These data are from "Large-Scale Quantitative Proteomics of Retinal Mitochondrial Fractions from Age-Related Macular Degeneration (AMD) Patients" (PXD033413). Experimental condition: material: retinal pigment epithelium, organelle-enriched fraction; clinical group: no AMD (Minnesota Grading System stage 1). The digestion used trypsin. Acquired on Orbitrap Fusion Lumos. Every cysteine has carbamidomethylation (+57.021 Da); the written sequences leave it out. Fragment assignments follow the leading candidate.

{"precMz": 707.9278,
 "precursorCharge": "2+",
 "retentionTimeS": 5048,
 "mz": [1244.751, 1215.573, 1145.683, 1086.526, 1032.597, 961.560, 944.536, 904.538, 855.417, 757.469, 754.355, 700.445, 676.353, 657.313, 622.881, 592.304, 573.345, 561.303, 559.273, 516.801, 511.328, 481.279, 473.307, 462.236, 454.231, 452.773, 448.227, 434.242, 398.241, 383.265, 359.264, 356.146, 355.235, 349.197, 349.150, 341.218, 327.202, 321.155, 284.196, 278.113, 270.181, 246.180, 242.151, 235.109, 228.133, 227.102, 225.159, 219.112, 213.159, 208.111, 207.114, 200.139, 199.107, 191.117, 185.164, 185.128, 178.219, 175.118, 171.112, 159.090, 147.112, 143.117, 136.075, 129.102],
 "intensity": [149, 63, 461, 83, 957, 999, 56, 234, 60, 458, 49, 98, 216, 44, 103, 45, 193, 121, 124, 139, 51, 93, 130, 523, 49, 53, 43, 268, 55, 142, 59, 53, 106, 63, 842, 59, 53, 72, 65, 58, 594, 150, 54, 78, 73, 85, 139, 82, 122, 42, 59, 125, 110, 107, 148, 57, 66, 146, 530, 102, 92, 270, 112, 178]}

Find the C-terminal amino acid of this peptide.
Arginine, written R.

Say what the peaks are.
175.118 = y1, 700.445 = y6, 757.469 = y7, 904.538 = y8, 452.773 = y8^2, 961.560 = y9, 481.279 = y9^2, 1032.597 = y10, 516.801 = y10^2, 1145.683 = y11, 573.345 = y11^2, 1244.751 = y12, 622.881 = y12^2, 171.112 = b2, 270.181 = b3, 383.265 = b4, 511.328 = b6, 944.536 = y9-NH3, 143.117 = a2, 185.128 = int. LA, 185.164 = int. VL-CO, 200.139 = int. LN-CO, 213.159 = int. VL, 228.133 = int. LN, 242.151 = int. LAG, 284.196 = int. VLA, 341.218 = int. VLAG

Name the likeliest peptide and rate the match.
1. AVVLAGFGGLNKLR (prob. 99%)